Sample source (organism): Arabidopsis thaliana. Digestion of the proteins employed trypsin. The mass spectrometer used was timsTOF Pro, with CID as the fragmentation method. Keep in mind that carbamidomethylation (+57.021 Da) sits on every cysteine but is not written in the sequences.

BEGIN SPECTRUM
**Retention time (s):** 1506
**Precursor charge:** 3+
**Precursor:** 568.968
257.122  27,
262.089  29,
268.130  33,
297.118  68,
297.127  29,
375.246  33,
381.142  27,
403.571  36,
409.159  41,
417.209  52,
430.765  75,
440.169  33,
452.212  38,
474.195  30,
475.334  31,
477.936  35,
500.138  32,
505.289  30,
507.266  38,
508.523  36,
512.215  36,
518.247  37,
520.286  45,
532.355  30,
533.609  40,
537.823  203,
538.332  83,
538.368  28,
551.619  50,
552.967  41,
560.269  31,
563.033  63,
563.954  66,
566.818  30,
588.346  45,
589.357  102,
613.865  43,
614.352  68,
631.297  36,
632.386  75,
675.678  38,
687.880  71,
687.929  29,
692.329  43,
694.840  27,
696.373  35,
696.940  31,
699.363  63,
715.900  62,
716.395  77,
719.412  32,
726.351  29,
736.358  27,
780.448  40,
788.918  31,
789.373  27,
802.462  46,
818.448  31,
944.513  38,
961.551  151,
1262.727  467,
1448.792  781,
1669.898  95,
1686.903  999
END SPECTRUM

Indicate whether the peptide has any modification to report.
Nope.

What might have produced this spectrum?
QQGESTLTSTEIVRR (confident)

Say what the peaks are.
m/z 257.122: b2+
m/z 297.118: b3-NH3+
m/z 512.215: b5-H2O+
m/z 537.823: y9++
m/z 588.346: y10++
m/z 687.880: y12-NH3++
m/z 696.373: y12++
m/z 715.900: y13-H2O++
m/z 716.395: y13-NH3++
m/z 726.351: b7-H2O+
m/z 788.918: y14++
m/z 944.513: y8-NH3+
m/z 961.551: y8+
m/z 1262.727: y11+
m/z 1448.792: y13+

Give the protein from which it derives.
C-terminal binding protein AN (AN, O23702), residues 374 to 388 (shared; other genes: 2).